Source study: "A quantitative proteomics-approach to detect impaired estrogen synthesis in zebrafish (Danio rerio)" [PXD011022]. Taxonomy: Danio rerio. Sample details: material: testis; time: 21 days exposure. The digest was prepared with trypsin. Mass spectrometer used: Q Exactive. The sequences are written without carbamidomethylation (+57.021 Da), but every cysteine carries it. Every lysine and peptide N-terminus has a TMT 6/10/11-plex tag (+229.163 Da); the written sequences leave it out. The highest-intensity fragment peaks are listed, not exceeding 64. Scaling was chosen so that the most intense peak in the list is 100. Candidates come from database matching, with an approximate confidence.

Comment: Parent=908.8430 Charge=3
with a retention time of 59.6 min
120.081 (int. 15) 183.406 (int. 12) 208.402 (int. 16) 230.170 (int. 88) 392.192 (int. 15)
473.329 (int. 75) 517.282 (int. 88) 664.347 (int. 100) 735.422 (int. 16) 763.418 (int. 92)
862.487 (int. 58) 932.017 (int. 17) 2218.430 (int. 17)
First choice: ATDFVVPGPGTVEMTYKPK
P(correct): 0.90
Close rivals: none close
Theoretical neutral mass: 2723.5177 Da
Precursor error: -3.8 ppm
Share of listed intensity explained: 90%
Backbone bonds with an ion: 5 of 18
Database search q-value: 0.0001
Source protein: Isocitrate dehydrogenase [NADP] (idh1, Q802Y2)
Residues: 155-173
Measured neutral mass: 2723.507 Da
Order taken from the database: A1-D3, P7-K17, P18-K19
Identified fragments:
120.081 (int. 15)[imm. F] 183.406 (int. 12)[?] 208.402 (int. 16)[?] 230.170 (int. 88)[whole tag] 392.192 (int. 15)[?]
473.329 (int. 75)[y2] 517.282 (int. 88)[b3] 664.347 (int. 100)[b4] 735.422 (int. 16)[a5] 763.418 (int. 92)[b5]
862.487 (int. 58)[b6] 932.017 (int. 17)[y13^2] 2218.430 (int. 17)[?]